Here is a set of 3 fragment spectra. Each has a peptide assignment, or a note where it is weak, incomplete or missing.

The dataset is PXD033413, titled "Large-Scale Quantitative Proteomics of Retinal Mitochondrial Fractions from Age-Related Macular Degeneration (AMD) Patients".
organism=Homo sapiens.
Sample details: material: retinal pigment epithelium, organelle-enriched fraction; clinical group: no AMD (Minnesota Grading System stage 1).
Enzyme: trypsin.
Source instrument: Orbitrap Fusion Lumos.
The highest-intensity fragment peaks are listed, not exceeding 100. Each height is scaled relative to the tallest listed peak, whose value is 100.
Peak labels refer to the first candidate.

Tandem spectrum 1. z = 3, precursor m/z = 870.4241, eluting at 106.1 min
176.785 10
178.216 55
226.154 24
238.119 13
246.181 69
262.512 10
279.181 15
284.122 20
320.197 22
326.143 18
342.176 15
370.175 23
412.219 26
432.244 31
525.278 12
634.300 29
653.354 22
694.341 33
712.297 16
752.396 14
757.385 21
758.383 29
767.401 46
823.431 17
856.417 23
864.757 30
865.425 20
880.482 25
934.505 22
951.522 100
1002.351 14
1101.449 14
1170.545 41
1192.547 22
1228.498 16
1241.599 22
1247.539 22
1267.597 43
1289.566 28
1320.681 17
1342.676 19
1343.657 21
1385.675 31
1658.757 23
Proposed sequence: no reliable match

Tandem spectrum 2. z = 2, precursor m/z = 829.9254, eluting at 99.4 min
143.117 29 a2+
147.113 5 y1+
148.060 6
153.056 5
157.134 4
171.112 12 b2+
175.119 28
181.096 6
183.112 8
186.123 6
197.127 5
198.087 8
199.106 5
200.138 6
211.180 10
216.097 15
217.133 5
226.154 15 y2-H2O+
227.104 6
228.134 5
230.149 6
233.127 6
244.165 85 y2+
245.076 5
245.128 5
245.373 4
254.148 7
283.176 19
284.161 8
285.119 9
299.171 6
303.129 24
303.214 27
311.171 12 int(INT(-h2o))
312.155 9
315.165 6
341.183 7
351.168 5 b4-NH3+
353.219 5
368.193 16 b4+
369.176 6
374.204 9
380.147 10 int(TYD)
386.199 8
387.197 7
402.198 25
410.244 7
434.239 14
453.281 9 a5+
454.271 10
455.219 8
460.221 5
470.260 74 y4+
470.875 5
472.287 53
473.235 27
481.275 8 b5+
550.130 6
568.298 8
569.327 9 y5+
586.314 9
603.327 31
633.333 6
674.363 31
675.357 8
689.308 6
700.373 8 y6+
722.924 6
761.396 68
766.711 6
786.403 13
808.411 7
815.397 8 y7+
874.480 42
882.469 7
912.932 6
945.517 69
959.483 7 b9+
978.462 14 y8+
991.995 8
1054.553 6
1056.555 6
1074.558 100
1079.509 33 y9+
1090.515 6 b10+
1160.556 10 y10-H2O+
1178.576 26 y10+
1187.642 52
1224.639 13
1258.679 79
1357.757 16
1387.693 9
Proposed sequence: GINT(-h2o)LVTYDMVPEPK
Probability correct: 0.65
Lower-ranked matches: none

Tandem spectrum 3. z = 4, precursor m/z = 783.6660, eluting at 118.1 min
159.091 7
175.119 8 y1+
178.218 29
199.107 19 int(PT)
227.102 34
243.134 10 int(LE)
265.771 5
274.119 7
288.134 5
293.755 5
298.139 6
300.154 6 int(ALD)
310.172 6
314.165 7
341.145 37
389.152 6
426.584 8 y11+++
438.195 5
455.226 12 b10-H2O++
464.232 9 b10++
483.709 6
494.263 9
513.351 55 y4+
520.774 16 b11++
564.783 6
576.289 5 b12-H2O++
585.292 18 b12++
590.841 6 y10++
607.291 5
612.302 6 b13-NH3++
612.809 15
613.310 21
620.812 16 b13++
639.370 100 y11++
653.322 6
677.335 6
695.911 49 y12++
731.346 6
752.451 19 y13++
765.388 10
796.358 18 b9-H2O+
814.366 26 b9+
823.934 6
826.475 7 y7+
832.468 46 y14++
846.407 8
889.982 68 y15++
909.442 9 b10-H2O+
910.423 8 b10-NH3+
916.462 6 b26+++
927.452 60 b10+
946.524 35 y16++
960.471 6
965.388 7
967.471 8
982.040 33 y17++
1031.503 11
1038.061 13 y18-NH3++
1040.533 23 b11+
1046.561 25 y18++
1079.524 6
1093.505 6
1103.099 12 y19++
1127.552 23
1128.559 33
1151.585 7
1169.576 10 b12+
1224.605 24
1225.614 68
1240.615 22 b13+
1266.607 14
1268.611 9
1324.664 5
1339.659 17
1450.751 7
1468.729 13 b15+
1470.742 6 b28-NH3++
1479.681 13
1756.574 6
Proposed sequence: KD(-h2o)GNASGTTLLEALDC(cam)ILPPTRPTDKPLR
Probability correct: 0.30
Lower-ranked matches: KDGNASGTT(-h2o)LLEALDC(cam)ILPPTRPTDKPLR [0.20]; KDGNASGT(-h2o)TLLEALDC(cam)ILPPTRPTDKPLR [0.20]; KDGNAS(-h2o)GTTLLEALDC(cam)ILPPTRPTDKPLR [0.15]